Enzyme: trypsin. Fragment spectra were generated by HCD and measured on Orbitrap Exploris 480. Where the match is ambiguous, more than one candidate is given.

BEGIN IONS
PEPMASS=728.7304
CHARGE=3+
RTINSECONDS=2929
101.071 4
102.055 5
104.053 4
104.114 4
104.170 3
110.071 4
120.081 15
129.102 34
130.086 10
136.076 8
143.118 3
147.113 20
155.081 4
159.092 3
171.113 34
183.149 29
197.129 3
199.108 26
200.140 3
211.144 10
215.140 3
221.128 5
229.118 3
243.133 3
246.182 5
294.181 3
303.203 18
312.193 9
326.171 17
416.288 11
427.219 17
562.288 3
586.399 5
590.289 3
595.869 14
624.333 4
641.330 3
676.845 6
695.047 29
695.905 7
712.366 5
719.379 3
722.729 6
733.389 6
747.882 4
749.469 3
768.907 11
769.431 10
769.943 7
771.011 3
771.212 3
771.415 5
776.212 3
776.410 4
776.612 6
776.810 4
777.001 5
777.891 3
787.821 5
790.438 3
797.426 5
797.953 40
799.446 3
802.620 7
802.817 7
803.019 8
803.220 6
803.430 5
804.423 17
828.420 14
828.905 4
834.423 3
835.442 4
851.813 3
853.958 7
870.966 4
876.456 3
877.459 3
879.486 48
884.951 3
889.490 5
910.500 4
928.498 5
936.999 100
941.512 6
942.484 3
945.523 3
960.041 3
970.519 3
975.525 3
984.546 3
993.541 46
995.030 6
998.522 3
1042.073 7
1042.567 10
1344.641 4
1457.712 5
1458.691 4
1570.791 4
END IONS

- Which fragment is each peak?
  102.055	immonium E
120.081	immonium F
129.102	y1-H2O
130.086	y1-NH3
136.076	immonium Y
147.113	y1
171.113	a2
183.149	internal PI-CO
197.129	internal TL-H2O
199.108	b2
211.144	internal PI
215.140	internal TL
229.118	internal ID
246.182	y2
294.181	b3-H2O
303.203	y3
312.193	b3
326.171	internal PID
416.288	y4
427.219	b4
562.288	a5
586.399	y6
590.289	b5
595.869	y11²⁺
695.047	y19³⁺
695.905	y13²⁺
722.729	p-H2O³⁺
797.953	y15²⁺
870.966	y16-NH3²⁺
879.486	y16²⁺
884.951	b16²⁺
936.999	y17²⁺
993.541	y18²⁺
1042.073	y19²⁺
1042.567	y19²⁺+i

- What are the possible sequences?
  {"TPIDYGFAEARTLYGIIGVK": "high, 99%"}